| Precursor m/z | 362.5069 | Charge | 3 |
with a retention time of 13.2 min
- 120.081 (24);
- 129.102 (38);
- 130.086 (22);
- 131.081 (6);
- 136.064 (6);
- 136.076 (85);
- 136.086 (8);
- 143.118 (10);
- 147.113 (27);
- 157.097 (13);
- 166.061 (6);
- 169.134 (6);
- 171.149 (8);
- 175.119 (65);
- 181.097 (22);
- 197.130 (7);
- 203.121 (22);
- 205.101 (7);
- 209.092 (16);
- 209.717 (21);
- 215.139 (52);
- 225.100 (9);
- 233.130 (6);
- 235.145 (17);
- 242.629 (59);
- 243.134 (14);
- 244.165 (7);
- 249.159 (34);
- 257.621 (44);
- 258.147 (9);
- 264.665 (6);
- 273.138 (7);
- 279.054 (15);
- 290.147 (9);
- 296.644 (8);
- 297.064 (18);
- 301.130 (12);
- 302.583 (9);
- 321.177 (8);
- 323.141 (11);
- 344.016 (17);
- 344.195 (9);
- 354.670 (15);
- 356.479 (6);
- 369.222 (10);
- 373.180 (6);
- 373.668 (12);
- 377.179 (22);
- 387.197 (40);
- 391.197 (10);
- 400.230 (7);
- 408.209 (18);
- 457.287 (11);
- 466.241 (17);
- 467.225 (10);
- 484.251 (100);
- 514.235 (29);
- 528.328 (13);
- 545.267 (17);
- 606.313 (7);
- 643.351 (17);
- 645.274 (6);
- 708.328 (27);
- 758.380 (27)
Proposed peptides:
1. EPLTMHSDR, probability 0.99
Modified residues: none | Monoisotopic mass: 1084.4971 Da | Precursor error: +1.6 ppm | Share of listed intensity explained: 18% | Bonds covered: 6 of 8 | Protein match: Kin of IRRE-like protein 1 (KIRREL1, Q96J84) | Species: Homo sapiens | Measured neutral mass: 1084.499 Da
Interpreted peaks: 175.119 -> y1, 290.147 -> y2, 377.179 -> y3, 514.235 -> y4, 257.621 -> y4 2+, 645.274 -> y5, 323.141 -> y5 2+, 373.668 -> y6 2+, 209.092 -> b2-H2O
Looks chimeric with: VYIYHSSSK [z=3] - 147.113 -> y1, 321.177 -> y3, 408.209 -> y4, 545.267 -> y5, 708.328 -> y6

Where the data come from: Organism(s): Homo sapiens. Recorded for this sample: strain: HBMEC (human brain microvascular endothelial cells). Cleavage enzyme: trypsin. Tandem mass spectra were obtained on Q Exactive HF by means of HCD fragmentation.